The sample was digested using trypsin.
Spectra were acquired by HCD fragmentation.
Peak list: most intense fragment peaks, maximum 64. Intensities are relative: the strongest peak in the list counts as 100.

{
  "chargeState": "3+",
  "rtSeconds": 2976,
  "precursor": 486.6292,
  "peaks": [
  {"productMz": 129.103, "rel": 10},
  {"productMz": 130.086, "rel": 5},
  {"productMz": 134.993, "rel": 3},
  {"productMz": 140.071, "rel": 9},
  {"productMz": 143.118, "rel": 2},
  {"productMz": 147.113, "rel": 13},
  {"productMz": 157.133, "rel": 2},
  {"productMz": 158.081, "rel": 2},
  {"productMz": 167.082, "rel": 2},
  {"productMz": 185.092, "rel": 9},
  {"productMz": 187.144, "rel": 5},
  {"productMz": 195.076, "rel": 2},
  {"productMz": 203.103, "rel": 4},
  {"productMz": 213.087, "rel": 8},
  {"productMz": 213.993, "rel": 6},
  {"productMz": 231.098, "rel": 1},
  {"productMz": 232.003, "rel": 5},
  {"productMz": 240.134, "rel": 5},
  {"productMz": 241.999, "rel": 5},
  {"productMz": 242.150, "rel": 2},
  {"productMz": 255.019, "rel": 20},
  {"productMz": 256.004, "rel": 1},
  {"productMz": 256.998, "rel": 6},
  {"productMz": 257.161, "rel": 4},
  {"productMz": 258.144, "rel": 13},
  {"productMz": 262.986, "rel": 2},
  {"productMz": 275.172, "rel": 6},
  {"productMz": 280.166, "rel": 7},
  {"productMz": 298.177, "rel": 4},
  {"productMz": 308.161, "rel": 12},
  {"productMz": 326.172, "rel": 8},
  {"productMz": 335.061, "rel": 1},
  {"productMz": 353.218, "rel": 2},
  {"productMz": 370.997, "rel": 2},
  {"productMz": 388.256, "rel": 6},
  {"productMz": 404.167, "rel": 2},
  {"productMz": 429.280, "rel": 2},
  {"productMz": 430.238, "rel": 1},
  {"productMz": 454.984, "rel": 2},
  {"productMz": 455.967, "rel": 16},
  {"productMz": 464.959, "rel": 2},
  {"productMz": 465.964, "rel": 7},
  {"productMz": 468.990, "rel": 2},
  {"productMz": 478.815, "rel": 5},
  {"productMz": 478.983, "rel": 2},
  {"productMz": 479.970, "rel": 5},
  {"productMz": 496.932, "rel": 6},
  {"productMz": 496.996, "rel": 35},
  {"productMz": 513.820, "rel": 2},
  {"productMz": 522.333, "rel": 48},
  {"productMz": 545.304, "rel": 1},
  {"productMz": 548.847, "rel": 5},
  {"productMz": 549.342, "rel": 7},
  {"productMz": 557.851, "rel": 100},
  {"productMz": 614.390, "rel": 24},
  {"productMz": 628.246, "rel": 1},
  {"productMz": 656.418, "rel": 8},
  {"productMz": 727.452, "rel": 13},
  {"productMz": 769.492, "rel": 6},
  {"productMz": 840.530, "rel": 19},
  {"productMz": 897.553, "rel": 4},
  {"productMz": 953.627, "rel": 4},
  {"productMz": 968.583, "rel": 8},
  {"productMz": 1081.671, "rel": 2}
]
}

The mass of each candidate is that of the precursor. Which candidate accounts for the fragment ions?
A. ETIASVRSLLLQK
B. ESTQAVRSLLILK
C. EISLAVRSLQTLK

Answer: A

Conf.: 0.99
Annotation: y10++ = 557.851, y9++ = 522.333, y11++ = 614.390, y7-NH3+ = 840.530, y1+ = 147.113, y2-NH3+ = 258.144, y1-H2O+ = 129.103, b2-H2O+ = 213.087, b3-H2O+ = 326.172, y10-NH3++ = 549.342, y3+ = 388.256, y2+ = 275.172, y1-NH3+ = 130.086, y8++ = 478.815, y10-H2O++ = 548.847, y2-H2O+ = 257.161, a2+ = 203.103, y9-NH3++ = 513.820, int(LQ) = 242.150, y7++ = 429.280, b2+ = 231.098, int(SVRS) = 430.238